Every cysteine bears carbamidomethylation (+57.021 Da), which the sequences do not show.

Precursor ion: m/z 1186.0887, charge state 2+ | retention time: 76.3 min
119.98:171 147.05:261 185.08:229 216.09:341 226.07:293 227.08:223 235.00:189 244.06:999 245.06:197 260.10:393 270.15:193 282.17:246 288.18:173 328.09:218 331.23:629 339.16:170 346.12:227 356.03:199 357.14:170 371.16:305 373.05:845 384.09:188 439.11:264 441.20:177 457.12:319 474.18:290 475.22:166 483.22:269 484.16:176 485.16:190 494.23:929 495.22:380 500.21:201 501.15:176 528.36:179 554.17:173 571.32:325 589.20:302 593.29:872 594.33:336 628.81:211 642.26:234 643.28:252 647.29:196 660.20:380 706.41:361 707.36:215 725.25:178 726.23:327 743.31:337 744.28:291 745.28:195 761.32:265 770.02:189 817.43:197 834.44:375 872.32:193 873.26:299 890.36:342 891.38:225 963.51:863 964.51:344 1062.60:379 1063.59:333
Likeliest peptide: NEETDATFSNSLVEQIVYALK
Confidence: confident
Next best: none
Calculated mass: 2370.1591 Da; Precursor mass error: +1.6 ppm; Share of listed intensity explained: 61%; Bonds covered: 15 of 20; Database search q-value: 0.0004; Protein match: NADPH-dependent alpha-keto amide reductase (YDL124W, Q07551); Position in protein: 31-51; Organism: Saccharomyces cerevisiae
Explained peaks:
mz,ion
119.98,immonium F
147.05,y1
216.09,a2
226.07,b2-H2O
244.06,b2
260.10,y2
331.23,y3
356.03,b3-NH3
373.05,b3
457.12,b4-NH3
474.18,b4
494.23,y4
495.22,y4 isotope
589.20,b5
593.29,y5
594.33,y5 isotope
642.26,b6-H2O
643.28,b6-NH3
660.20,b6
706.41,y6
707.36,y6 isotope
743.31,b7-H2O
761.32,b7
817.43,y7-NH3
834.44,y7
890.36,b8-H2O
963.51,y8
964.51,y8 isotope
1062.60,y9

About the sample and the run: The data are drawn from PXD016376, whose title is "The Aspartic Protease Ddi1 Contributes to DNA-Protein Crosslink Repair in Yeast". The sample was obtained from Saccharomyces cerevisiae. Experimental condition: material: chromatin fraction. Proteolysis: trypsin. Instrument: Orbitrap Fusion; fragmentation: HCD. MS2 resolution: low (0.5 m/z tolerance).